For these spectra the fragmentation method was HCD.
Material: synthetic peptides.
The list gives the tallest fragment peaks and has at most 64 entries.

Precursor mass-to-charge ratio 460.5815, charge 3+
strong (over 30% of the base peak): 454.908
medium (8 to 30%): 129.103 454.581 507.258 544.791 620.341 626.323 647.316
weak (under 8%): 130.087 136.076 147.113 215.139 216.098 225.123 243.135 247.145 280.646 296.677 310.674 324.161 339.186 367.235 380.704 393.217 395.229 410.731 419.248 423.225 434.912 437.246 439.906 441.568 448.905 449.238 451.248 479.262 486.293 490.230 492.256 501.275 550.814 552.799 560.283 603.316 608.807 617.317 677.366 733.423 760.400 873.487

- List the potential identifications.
  #1 KYSQILSHFEK	99%

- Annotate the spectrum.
  147.113: y1; 423.225: y3; 560.283: y4; 280.646: y4(2+); 647.316: y5; 324.161: y5(2+); 760.400: y6; 380.704: y6(2+); 873.487: y7; 437.246: y7(2+); 501.275: y8(2+); 544.791: y9(2+); 626.323: y10(2+); 507.258: b4; 620.341: b5; 310.674: b5(2+); 733.423: b6; 410.731: b7(2+); 479.262: b8(2+); 552.799: b9(2+); 617.317: b10(2+); 129.103: y1-H2O; 130.087: y1-NH3; 490.230: b4-NH3; 603.316: b5-NH3; 608.807: b10-NH3(2+); 454.581: precursor-H2O(3+); 454.908: precursor-NH3(3+); 216.098: SQ internal; 136.076: immonium Y

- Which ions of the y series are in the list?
  y1, y3, y4, y5, y6, y7, y8, y9 and y10.

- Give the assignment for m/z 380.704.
  At m/z 380.704: y6(2+), corresponding to the last 6 residues (LSHFEK), charge 2+.

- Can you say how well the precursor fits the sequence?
  Compared with the calculated m/z (460.5821), the error amounts to -1.3 ppm.

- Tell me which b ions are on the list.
  b4, b5, b6, b7, b8, b9 and b10.